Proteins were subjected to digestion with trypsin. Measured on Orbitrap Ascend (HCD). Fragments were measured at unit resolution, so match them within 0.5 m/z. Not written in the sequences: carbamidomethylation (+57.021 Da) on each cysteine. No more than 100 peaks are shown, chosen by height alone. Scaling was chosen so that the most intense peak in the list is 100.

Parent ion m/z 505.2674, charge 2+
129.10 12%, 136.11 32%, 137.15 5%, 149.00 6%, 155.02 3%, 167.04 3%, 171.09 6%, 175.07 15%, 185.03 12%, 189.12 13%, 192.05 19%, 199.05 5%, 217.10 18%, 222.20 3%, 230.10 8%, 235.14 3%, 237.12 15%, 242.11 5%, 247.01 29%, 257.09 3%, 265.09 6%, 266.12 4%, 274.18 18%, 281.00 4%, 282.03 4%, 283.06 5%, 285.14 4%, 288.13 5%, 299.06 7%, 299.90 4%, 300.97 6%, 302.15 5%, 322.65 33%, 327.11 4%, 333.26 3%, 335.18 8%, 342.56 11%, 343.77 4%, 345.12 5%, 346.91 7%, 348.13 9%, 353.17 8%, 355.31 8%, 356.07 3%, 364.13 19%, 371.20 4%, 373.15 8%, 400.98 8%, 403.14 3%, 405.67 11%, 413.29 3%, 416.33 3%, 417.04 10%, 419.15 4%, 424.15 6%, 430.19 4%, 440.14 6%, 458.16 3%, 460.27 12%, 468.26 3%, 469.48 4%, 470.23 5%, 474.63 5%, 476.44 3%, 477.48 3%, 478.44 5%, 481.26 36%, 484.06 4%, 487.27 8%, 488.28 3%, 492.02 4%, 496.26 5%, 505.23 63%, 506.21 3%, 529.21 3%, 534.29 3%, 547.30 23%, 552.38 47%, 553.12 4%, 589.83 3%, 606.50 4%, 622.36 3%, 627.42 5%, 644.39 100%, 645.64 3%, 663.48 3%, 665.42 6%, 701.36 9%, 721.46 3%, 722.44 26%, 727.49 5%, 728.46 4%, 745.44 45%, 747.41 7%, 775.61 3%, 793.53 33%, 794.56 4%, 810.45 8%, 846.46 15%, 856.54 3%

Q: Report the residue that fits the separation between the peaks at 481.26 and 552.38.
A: The residue mass of alanine (A) is 71.04, which matches the gap of 71.12.

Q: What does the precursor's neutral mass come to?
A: Mass (neutral) 1008.520 Da, computed as (m/z − 1.00728) × 2.

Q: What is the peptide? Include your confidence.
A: SEAGLAGAPAR[Label:13C(6)15N(4)] (firm)

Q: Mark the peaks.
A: y1 = 185.03; a2 = 189.12; b2-H2O = 199.05; b2 = 217.10; b3 = 288.13; b4-H2O = 327.11; y3-H2O = 335.18; b4 = 345.12; y3 = 353.17; b5 = 458.16; y5 = 481.26; b6 = 529.21; y6 = 552.38; y7 = 665.42; y8 = 722.44; y9 = 793.53; y9 isotope = 794.56

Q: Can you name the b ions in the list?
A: b2, b3, b4, b5 and b6.